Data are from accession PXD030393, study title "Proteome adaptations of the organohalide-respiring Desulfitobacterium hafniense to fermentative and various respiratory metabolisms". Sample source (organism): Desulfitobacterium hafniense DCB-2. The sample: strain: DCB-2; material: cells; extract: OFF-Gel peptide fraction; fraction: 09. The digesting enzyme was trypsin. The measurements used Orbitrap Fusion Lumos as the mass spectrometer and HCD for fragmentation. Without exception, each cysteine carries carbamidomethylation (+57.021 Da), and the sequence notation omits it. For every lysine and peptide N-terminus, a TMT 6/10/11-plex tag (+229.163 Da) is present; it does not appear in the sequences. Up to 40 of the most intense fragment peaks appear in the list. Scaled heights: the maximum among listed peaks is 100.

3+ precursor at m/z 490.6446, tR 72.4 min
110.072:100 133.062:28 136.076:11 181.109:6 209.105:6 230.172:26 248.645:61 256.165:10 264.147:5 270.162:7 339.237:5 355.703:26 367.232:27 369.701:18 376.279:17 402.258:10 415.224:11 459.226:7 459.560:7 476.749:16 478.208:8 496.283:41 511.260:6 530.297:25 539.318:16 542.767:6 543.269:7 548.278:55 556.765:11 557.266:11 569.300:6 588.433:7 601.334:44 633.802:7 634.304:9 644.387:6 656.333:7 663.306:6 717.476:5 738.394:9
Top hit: ATHLTEVIK, probability 55%
Precursor neutral mass: 1468.912 Da
Peak annotations: imm(H) at 110.072, tag ion at 230.172, b3(2+) at 270.162, y1 at 376.279, b2 at 402.258, b3 at 539.318, y3 at 588.433, y4 at 717.476